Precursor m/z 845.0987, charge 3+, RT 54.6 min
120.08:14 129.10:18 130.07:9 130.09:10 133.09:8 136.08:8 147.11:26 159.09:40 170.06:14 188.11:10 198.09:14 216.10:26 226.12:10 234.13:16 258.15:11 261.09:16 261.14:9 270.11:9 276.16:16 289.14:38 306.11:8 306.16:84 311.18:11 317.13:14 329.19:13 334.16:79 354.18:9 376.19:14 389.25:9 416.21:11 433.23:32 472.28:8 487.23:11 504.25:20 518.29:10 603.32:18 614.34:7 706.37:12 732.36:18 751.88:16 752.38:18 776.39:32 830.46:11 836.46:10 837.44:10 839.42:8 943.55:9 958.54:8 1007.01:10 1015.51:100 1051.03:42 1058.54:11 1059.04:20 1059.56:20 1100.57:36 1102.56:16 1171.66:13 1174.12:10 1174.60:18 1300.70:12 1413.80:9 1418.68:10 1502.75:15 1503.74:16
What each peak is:
120.08	imm F
129.10	y1-H2O
130.09	y1-NH3
147.11	y1
159.09	imm W
226.12	internal APG
258.15	internal KE
270.11	internal PGD
306.16	a2
334.16	b2
376.19	y3
433.23	b3
472.28	internal TIKE
504.25	y4
603.32	y5
732.36	y6
839.42	precursor-NH3+++
958.54	y8
1007.01	b18-NH3++
1015.51	b18++
1051.03	y19++
1100.57	y20++
1174.12	y21++
1174.60	y10
1418.68	y12
Top candidate: WFVAPGDTIKEDDTLLEVQNDK
Confidence: 0.99
Molecular formula: C113H173N27O39
Calculated monoisotopic mass: 2532.2384 Da
Share of listed intensity explained: 55%
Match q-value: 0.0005
Protein: Dihydrolipoamide acetyltransferase component of pyruvate dehydrogenase complex (RAK27_16750, A0AAW9K7Y3)
Protein positions: 128-149
Taxon: Carnobacterium maltaromaticum
Neutral mass: 2532.274 Da
Residues whose order the peaks leave open: A4-K10, E11-D12, D13-T14, N20-D21

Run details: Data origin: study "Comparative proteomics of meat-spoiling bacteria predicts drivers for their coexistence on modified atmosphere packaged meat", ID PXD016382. Sample conditions: material: bacterial cells; medium: meat simulation medium; time: exponential growth phase. The digest was prepared with trypsin. The peptide ions were fragmented by HCD; the mass spectrometer was Q Exactive HF-X.